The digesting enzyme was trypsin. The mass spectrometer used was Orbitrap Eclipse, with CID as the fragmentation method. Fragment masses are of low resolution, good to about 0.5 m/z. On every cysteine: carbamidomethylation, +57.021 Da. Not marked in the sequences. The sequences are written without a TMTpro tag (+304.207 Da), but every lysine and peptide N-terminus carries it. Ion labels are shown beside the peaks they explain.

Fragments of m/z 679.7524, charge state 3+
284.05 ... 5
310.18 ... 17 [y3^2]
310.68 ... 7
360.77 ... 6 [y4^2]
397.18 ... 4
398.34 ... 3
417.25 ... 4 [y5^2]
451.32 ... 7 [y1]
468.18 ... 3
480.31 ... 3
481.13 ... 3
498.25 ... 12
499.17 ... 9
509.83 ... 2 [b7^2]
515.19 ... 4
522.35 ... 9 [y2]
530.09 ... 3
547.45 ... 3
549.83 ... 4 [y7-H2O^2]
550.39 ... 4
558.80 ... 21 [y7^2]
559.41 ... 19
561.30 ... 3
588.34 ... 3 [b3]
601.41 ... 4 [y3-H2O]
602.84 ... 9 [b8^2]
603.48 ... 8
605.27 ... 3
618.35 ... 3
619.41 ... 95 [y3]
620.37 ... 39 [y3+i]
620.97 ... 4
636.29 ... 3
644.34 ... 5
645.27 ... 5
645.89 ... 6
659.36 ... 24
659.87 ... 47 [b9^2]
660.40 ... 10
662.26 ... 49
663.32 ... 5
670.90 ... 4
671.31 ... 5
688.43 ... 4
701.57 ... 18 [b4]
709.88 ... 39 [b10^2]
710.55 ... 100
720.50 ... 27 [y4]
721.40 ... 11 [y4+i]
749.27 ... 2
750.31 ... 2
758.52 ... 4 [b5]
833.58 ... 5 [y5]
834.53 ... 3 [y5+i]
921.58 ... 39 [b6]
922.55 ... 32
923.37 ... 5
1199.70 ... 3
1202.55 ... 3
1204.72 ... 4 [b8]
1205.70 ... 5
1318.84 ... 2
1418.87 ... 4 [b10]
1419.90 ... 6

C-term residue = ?
The residue is lysine (K).

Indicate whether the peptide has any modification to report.
No, there is none to report.

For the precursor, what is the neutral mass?
(m/z − 1.00728) × 3 = 2036.235 Da.

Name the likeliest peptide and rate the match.
VAILGYPWITPAK
Est. probability: 99%

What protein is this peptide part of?
Putative secreted hydrolase (KY5_0273, A0A291Q0N3), residues 186 to 198.

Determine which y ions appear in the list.
y1, y2, y3, y4, y5 and y7.

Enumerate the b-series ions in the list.
b3, b4, b5, b6, b7, b8, b9 and b10.

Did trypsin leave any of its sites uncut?
No.